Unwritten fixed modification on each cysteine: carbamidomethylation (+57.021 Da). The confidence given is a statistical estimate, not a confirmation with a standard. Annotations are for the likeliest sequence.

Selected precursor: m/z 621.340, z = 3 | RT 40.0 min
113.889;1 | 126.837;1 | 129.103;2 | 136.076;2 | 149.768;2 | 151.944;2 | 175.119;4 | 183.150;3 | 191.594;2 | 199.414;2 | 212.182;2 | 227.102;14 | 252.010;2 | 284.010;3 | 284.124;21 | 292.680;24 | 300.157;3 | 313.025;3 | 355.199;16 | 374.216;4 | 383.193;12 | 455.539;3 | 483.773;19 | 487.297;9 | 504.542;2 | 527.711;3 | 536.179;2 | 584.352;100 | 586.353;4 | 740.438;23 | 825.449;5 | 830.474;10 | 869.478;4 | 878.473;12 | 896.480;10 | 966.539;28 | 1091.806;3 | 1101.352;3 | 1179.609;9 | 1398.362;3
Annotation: 584.352 y5; 966.539 y9; 292.680 y5 2+; 740.438 y7; 284.124 internal-PEG; 483.773 y9 2+; 227.102 internal-PE; 878.473 b10-H2O; 383.193 internal-PEGV; 896.480 b10; 1179.609 b13; 487.297 y4; 825.449 b9; 869.478 y8; 374.216 y3; 175.119 y1
Possible sequences:
- GPSAQLLSAAPEGVPLAQR 99%
PTMs: none | Calculated mass: 1861.0058 Da | Intensity explained: 79% | Source protein: WD repeat-containing protein 54 (WDR54, Q9H977) | Position in protein: 39-57 | Measured neutral mass: 1860.998 Da

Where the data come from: Sample organism: Homo sapiens. Fragmented using HCD.